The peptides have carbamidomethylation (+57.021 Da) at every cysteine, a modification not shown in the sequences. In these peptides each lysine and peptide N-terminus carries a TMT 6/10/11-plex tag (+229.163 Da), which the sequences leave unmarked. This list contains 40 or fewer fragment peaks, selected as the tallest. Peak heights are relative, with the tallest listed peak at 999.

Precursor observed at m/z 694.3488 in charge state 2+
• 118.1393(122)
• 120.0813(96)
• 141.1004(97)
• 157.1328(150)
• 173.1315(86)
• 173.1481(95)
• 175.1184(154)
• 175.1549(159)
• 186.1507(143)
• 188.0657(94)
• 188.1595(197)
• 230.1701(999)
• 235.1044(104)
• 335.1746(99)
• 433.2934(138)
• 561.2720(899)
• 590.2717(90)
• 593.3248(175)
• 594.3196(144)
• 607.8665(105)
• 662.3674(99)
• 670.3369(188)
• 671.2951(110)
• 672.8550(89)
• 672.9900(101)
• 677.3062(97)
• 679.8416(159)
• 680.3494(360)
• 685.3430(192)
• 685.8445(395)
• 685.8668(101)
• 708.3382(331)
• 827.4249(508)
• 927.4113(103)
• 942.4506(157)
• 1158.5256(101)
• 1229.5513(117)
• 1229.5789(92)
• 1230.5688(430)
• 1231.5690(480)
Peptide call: SEDFSCGK
Confidence: high, 99%
Modifications: only the fixed ones
Molecular formula: C53[13C]8H96N12[15N]2O20S
Theoretical neutral mass: 1386.6855 Da
Precursor error: -1.8 ppm
Bonds covered: 5 of 7
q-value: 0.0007
Protein: PRKCSH domain-containing protein (HaLaN_05073, A0A699YK46)
Observed mass: 1386.683 Da
Order not fixed by the main ion series: S1-E2, G7-K8
Fragment ions: y2 (433.2934), y3 (593.3248), y4 (680.3494), y5 (827.4249), y6 (942.4506), b3 (561.2720), b4 (708.3382), prec-H2O 2+ (685.3430), immonium F (120.0813), intact tag (230.1701)

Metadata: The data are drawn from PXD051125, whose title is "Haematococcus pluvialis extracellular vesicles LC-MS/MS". Recorded for this sample: organism: Haematococcus pluvialis; material: extracellular vesicles from culture medium; treatment: high light (350 µmol/m2/s) and sodium acetate (45 mM) stress; extract: exosome protein extraction kit, tryptic peptides; method: TMT labelling, HPLC fractionation, LC-MS/MS. Peptides were produced with trypsin as the protease.